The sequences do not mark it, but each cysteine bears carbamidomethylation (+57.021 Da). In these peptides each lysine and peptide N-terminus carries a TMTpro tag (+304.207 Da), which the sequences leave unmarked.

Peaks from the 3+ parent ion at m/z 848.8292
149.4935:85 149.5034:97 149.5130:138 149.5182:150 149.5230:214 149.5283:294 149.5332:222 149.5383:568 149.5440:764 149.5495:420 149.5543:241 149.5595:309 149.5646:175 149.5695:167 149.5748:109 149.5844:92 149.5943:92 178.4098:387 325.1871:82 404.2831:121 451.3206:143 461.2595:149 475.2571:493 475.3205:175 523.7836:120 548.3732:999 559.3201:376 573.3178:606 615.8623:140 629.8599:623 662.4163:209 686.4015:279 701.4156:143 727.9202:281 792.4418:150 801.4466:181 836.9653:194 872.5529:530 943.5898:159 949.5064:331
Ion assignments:
ion	m/z
internal PLN	325.1871
b(1)	404.2831
y(1)	451.3206
b(6)++	475.2571
b(2)	475.3205
b(7)++	523.7836
y(2)	548.3732
b(8)++	573.3178
b(9)++	629.8599
y(3)	662.4163
b(10)++	686.4015
b(4)	701.4156
b(11)-H2O++	727.9202
b(12)-H2O++	792.4418
b(12)++	801.4466
b(13)++	836.9653
y(5)	872.5529
y(6)	943.5898
b(6)	949.5064
Best candidate: VAPEE[-18.0106]HPVLLTEAPLNPK (high, 85%)
Mods: dehydration on E5 | Molecular formula: C105[13C]14H192N24[15N]4O32 | Monoisotopic mass: 2543.4609 Da | Intensity explained: 53% | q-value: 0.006 | Measured neutral mass: 2543.466 Da | Residues the ladder does not order: P3-E4, E5-H6, T11-E12, P14-L15

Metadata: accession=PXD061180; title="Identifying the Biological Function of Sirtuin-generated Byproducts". The specimen is from Homo sapiens. Sample conditions: strain: HCT116; material: cell lysate; extract: soluble fraction after 48-58 °C heat gradient; multiplexed treatments: water control, O-acetyl-ADP-ribose, ADP-ribose, nicotinamide, NAD, AMP (1 mM each). Digestion protease: trypsin. The instrument was Orbitrap Fusion Lumos, and the fragmentation method was HCD.